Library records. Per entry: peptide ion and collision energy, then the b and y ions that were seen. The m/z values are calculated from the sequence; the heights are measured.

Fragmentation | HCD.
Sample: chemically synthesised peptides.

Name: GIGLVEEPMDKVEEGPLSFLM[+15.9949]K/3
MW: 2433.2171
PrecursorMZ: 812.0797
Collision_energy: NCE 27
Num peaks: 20
147.113 19 y(1)
171.113 42 b(2)
228.134 100 b(3)
294.148 20 y(2)
341.218 67 b(4)
407.232 13 y(3)
426.238 16 y(7)++
440.287 27 b(5)
554.301 11 y(4)
641.333 27 y(5)
698.372 24 b(7)
851.470 31 y(7)
868.934 56 y(15)++
908.491 39 y(8)
933.455 30 y(16)++
997.976 59 y(17)++
1037.534 27 y(9)
1047.510 53 y(18)++
1132.563 36 y(20)++
1166.576 20 y(10)

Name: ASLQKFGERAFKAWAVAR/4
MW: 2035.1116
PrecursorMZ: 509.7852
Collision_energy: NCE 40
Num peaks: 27
159.076 24 b(2)
175.119 75 y(1)
246.156 19 y(2)
301.674 2 y(5)++
345.224 40 y(3)
366.706 2 b(7)++
400.219 4 b(4)
401.240 2 y(7)++
416.262 100 y(4)
455.254 2 b(12)+++
478.933 3 b(13)+++
503.609 5 y(13)+++
546.307 9 y(14)+++
588.343 7 y(10)++
602.341 51 y(5)
618.330 5 b(11)++
621.341 4 b(17)+++
652.865 6 y(11)++
673.378 32 y(6)
681.375 29 y(12)++
682.378 10 b(12)++
754.910 69 y(13)++
801.473 5 y(7)
810.936 6 b(14)++
818.957 24 y(14)++
882.986 8 y(15)++
1019.578 4 y(9)

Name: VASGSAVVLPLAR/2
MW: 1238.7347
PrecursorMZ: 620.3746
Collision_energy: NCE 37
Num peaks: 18
171.113 36 b(2)
175.119 16 y(1)
246.156 4 y(2)
258.145 10 b(3)
315.166 6 b(4)
359.240 1 y(3)
402.198 11 b(5)
456.293 54 y(4)
473.235 9 b(6)
569.377 47 y(5)
572.304 4 b(7)
668.445 100 y(6)
767.514 63 y(7)
838.551 39 y(8)
925.583 21 y(9)
982.604 26 y(10)
1069.636 46 y(11)
1140.674 9 y(12)

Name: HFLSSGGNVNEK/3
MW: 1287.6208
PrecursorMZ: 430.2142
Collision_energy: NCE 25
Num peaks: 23
147.113 16 y(1)
243.129 4 b(4)++
245.137 6 y(4)++
276.155 25 y(2)
285.135 89 b(2)
302.158 9 y(5)++
330.669 4 y(6)++
343.666 5 b(7)++
359.180 4 y(7)++
390.198 100 y(3)
398.219 61 b(3)
402.696 5 y(8)++
450.222 4 b(9)++
485.251 38 b(4)
489.267 83 y(4)
572.283 16 b(5)
603.310 53 y(5)
629.304 24 b(6)
660.331 67 y(6)
686.326 46 b(7)
717.353 65 y(7)
800.369 39 b(8)
804.385 13 y(8)